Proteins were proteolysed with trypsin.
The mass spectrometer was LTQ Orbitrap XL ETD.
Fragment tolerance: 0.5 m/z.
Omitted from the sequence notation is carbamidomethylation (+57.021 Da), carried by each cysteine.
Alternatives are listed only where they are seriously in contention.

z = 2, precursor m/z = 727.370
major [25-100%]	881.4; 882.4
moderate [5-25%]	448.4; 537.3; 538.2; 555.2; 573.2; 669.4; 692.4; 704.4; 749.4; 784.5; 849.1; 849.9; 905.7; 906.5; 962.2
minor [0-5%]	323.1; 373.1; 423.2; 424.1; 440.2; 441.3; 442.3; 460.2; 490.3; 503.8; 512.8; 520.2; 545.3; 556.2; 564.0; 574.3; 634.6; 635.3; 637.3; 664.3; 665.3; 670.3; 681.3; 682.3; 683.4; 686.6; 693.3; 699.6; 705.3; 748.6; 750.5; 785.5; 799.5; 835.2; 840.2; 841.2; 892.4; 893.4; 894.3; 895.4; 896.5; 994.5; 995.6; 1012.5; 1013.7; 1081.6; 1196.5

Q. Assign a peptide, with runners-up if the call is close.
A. SGLDSLPFFDSIR
Certainty: 99%
Alternatives: none

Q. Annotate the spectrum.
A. y4 (490.3), y5 (637.3), y6 (784.5), y7 (881.4), y8 (994.5), y9 (1081.6), y10 (1196.5), b4 (373.1), b5 (460.2), b6 (573.2), b6-H2O (555.2), b6-H2O+i (556.2), b6+i (574.3), y6+i (785.5), y7+i (882.4), y8+i (995.6)

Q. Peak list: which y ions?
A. y4, y5, y6, y7, y8, y9 and y10.